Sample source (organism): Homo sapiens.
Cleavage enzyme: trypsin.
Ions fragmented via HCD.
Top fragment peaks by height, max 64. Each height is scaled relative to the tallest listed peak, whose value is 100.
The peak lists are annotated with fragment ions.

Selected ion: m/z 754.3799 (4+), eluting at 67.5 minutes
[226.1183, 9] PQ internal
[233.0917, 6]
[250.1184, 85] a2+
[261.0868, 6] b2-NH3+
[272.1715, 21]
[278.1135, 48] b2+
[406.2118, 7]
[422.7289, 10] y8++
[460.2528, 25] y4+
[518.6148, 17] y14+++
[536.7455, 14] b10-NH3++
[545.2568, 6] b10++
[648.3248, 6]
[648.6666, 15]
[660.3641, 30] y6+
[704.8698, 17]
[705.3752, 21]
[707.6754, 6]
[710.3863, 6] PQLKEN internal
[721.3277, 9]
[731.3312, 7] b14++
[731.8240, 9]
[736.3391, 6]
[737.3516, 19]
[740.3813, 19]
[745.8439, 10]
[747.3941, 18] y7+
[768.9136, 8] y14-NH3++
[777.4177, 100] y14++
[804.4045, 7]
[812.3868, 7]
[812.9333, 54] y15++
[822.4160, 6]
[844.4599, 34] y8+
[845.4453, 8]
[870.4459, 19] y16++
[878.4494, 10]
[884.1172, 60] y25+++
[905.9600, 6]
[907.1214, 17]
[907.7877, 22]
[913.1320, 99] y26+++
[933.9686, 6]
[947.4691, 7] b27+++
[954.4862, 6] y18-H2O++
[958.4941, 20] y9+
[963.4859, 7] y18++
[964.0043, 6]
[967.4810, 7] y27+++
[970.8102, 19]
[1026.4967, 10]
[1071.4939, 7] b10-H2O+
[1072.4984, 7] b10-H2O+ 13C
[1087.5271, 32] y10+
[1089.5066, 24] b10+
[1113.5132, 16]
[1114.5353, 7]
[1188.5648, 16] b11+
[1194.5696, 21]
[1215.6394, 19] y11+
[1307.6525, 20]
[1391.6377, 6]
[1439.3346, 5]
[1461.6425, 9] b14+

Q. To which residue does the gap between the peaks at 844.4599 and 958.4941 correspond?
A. The difference is 114.0342, which corresponds to asparagine (N), residue mass 114.0429.

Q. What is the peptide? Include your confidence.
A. NYSPRPESGTVSDAPQLKENPSTVGVER, probability 99%

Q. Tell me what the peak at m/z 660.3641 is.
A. What appears at m/z 660.3641 is y6+, namely the last 6 residues (TVGVER), charge 1+.